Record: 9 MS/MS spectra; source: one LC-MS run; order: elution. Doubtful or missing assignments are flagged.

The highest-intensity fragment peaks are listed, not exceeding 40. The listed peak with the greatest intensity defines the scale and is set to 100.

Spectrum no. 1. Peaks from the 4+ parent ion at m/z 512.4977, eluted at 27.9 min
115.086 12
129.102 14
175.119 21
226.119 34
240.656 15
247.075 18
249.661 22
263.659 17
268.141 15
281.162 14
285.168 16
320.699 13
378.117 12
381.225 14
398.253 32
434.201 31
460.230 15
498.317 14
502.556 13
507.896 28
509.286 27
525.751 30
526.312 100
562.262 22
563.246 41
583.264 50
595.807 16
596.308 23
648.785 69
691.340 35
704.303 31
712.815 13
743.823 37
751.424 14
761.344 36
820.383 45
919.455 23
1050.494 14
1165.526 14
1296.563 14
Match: QRIQPQMDMVEKESGDR
Probability: 0.99
PTMs: none | Molecular formula: C82H139N27O30S2 | Cleavages seen: 13 of 16 | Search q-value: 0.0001 | Precursor neutral mass: 2045.962 Da | Order not shown by the fragments: Q1-R2, S14-D16
Peak annotations:
175.119 → y1
226.119 → internal QP
247.075 → internal MD
263.659 → b4++
268.141 → b2-NH3
285.168 → b2
378.117 → internal MDM
381.225 → b3-NH3
398.253 → b3
434.201 → y4
460.230 → y8++
498.317 → a4
507.896 → y13+++
509.286 → b4-NH3
525.751 → y9++
526.312 → b4
563.246 → y5
583.264 → y10++
648.785 → y11++
691.340 → y6
704.303 → y12-NH3++
712.815 → y12++
751.424 → b6
761.344 → y13++
820.383 → y7
919.455 → y8
1050.494 → y9
1165.526 → y10
1296.563 → y11

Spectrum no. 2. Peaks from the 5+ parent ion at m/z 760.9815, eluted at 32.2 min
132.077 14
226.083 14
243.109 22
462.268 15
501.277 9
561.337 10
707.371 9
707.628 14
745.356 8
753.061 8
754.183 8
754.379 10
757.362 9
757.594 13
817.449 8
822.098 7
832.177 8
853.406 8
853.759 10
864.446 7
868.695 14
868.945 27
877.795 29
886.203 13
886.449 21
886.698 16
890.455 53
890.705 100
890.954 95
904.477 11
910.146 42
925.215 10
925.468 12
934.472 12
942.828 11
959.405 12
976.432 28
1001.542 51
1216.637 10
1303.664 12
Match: NQSFGRGDNPPPAPQRVDSIQVHSSQPSGQAVTVSR
Probability: 0.90
PTMs: none | Molecular formula: C159H254N54O55 | Cleavages seen: 12 of 35 | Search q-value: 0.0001 | Precursor neutral mass: 3799.871 Da | Order not shown by the fragments: N1-Q2, S3-N9, P12-D18, S19-H23, S25-Q26, G29-A31, T33-R36
Peak annotations:
226.083 → b2-NH3
243.109 → b2
462.268 → y4
501.277 → y10++
561.337 → y5
817.449 → y8
877.795 → y25+++
904.477 → y9
910.146 → y26+++
925.468 → y18-H2O++
934.472 → y18++
959.405 → b9-NH3
976.432 → b9
1001.542 → y10
1216.637 → y12
1303.664 → y13

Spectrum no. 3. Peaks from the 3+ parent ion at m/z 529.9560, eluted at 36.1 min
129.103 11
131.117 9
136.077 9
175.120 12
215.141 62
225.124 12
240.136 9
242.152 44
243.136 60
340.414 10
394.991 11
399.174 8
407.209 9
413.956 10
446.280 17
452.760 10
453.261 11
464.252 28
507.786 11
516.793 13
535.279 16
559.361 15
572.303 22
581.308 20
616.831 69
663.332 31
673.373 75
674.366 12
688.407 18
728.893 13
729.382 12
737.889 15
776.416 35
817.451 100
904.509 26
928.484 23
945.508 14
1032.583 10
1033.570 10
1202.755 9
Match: LELAEQKLQQTMR
Probability: 0.99
PTMs: none | Molecular formula: C67H118N20O22S | Cleavages seen: 11 of 12 | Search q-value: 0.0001 | Precursor neutral mass: 1586.846 Da | Order not shown by the fragments: T11-M12
Peak annotations:
175.120 → y1
215.141 → a2
225.124 → b2-H2O
243.136 → b2
407.209 → y3
452.760 → y7++
453.261 → y7++ 13C
507.786 → y8-H2O++
516.793 → y8++
535.279 → y4
572.303 → y9-H2O++
581.308 → y9++
616.831 → y10++
663.332 → y5
673.373 → y11++
728.893 → y12-H2O++
729.382 → y12-NH3++
737.889 → y12++
776.416 → y6
904.509 → y7
1032.583 → y8
Probably co-isolated: IQEELSALR [z=2] - b2 242.152, y4 446.280, y5 559.361, y6 688.407, y7 817.451, y8 945.508

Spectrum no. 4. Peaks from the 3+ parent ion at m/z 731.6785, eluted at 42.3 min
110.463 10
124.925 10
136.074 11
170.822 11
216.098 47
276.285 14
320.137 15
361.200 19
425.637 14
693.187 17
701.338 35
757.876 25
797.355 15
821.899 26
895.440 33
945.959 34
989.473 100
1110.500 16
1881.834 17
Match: SQSTFQLSSEPEREPEWR
Probability: 0.90
PTMs: none | Molecular formula: C94H141N27O34 | Cleavages seen: 6 of 17 | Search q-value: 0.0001 | Precursor neutral mass: 2192.014 Da | Order not shown by the fragments: S1-Q2, L7-E16, W17-R18
Peak annotations:
216.098 → b2
361.200 → y2
757.876 → y12++
821.899 → y13++
895.440 → y14++
945.959 → y15++
989.473 → y16++

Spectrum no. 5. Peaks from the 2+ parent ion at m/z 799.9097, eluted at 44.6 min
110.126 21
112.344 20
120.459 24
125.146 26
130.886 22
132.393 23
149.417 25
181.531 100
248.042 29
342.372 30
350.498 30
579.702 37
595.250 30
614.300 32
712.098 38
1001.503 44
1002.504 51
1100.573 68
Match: AEGLQVGQDARVLGGE
Probability: 0.60
Precursor neutral mass: 1597.805 Da
Peak annotations:
1001.503 → y10
1002.504 → y10 13C
1100.573 → y11

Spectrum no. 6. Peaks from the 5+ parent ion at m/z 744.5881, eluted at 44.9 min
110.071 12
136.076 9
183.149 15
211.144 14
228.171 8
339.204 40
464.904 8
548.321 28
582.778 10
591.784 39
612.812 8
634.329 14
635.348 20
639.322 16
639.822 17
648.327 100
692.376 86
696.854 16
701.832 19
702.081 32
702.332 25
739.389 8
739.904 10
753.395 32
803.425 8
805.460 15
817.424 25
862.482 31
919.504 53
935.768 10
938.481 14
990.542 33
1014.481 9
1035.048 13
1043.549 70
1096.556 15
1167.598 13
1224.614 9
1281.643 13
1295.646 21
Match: HPEKQGSYSPALPLQPLGGHKGTGYQAGGLGSPYLR
Probability: 0.90
PTMs: none | Molecular formula: C167H256N48O49 | Cleavages seen: 13 of 35 | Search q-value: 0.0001 | Precursor neutral mass: 3717.904 Da | Order not shown by the fragments: H1-A11, P16-L17, G18-Q26, P33-R36
Peak annotations:
110.071 → imm(H)
136.076 → imm(Y)
183.149 → internal LP-CO
211.144 → internal LP
339.204 → internal PLQ
464.904 → b13+++
548.321 → y4
582.778 → b11-H2O++
591.784 → b11++
635.348 → y5
639.322 → b12-H2O++
639.822 → b12-H2O++ 13C
648.327 → b12++
692.376 → y6
696.854 → b13++
753.395 → b14++
805.460 → y7
817.424 → b15++
862.482 → y8
919.504 → y9
938.481 → y19++
990.542 → y10
1043.549 → y21++
1295.646 → b12

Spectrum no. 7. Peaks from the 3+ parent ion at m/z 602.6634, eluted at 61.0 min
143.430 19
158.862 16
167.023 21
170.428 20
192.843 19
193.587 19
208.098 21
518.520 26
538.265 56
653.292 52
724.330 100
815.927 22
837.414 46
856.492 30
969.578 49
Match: KRTIVEELLADSEFR
Probability: 0.90
PTMs: none | Molecular formula: C79H132N22O26 | Cleavages seen: 5 of 14 | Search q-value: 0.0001 | Precursor neutral mass: 1804.968 Da | Order not shown by the fragments: K1-E7, S12-R15
Peak annotations:
538.265 → y4
653.292 → y5
724.330 → y6
837.414 → y7
856.492 → b7
969.578 → b8

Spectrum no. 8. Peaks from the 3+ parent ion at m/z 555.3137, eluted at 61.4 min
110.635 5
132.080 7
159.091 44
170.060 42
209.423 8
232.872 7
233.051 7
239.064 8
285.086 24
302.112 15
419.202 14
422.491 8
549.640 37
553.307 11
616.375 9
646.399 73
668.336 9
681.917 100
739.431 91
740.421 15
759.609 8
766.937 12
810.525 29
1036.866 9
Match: WDAPLRDPALRQLL
Probability: 0.90
PTMs: none | Molecular formula: C76H122N22O20 | Cleavages seen: 4 of 13 | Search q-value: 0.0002 | Precursor neutral mass: 1662.919 Da | Order not shown by the fragments: P4-D7, P8-L14
Peak annotations:
159.091 → imm(W)
302.112 → b2
419.202 → b7-NH3++
549.640 → parent-NH3+++
646.399 → y11++
681.917 → y12++
739.431 → y13++
810.525 → y7

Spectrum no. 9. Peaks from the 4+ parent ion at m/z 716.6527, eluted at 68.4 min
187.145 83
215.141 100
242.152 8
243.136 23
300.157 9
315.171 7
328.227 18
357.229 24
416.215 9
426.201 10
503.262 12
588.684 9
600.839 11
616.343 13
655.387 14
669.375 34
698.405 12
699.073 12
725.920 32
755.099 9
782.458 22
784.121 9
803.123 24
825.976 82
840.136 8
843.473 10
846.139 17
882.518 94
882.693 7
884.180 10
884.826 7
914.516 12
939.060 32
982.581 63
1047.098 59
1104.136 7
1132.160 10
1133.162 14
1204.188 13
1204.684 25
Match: TLLEGSGLESIISIIHSSLAEPRVSVR
Probability: 0.99
PTMs: none | Molecular formula: C125H215N35O41 | Cleavages seen: 15 of 26 | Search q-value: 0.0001 | Precursor neutral mass: 2862.582 Da | Order not shown by the fragments: T1-L2, G7-L8, S17-E21, P22-R27
Peak annotations:
187.145 → a2
215.141 → b2
243.136 → internal LE
300.157 → internal LEG
315.171 → internal GSGL
328.227 → b3
357.229 → y6++
588.684 → y16+++
600.839 → y11++
655.387 → y18+++
669.375 → y12++
698.405 → y19+++
725.920 → y13++
755.099 → y21+++
782.458 → y14++
784.121 → y22+++
803.123 → y23+++
825.976 → y15++
846.139 → y24+++
882.518 → y16++
939.060 → y17++
982.581 → y18++
1047.098 → y19++
1132.160 → y21++
1204.188 → y23++
1204.684 → y23++ 13C

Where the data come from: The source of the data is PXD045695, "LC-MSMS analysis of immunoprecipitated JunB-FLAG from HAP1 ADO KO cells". Material from Homo sapiens was analysed. Experimental condition: strain: HAP1; material: cells; genotype: ADO knockout, transfected with JUNB-FLAG plasmid; health: chronic myelogenous leukemia derived cell line; treatment: non-targeting control siRNA; dose: 25 nM siRNA; medium: IMDM; extract: JUNB-FLAG immunoprecipitation (Flag-Trap), Arg-C digest. These are HCD spectra acquired on Orbitrap Eclipse.